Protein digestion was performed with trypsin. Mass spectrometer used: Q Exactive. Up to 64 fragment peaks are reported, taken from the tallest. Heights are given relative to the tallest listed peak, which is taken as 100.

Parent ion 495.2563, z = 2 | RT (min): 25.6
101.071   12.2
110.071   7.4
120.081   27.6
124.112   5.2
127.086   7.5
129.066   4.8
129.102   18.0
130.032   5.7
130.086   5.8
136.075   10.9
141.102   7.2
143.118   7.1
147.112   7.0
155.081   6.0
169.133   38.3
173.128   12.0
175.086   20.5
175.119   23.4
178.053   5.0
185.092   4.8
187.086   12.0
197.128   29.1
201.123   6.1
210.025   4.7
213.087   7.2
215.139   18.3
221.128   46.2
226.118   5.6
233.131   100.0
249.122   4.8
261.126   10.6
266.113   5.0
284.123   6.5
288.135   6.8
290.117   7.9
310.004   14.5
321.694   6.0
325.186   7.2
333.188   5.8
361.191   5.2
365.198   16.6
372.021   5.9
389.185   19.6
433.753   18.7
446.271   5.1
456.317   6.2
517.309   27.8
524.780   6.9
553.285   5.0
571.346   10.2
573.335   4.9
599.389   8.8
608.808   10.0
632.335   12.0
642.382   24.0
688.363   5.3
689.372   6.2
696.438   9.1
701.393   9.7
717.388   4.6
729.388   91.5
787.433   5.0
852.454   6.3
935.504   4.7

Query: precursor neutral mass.
Subtract 1.00728 from the m/z and multiply the result by 2: 988.498 Da.

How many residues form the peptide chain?
Residue count: 9.

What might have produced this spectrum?
M(ox)LPDAISAR
Match confidence: firm, 99%

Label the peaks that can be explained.
y1	175.119
b2-64	197.128
a2	233.131
b2	261.126
int PDA	284.123
y3	333.188
y7^2	365.198
y4	446.271
y5	517.309
y6	632.335
y7	729.388

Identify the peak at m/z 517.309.
That peak, m/z 517.309, is y5: the last 5 residues (AISAR), charge 1+.

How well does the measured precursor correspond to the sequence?
The calculated m/z equals 495.2579; accordingly, the error equals -3.1 ppm.

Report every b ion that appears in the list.
b2.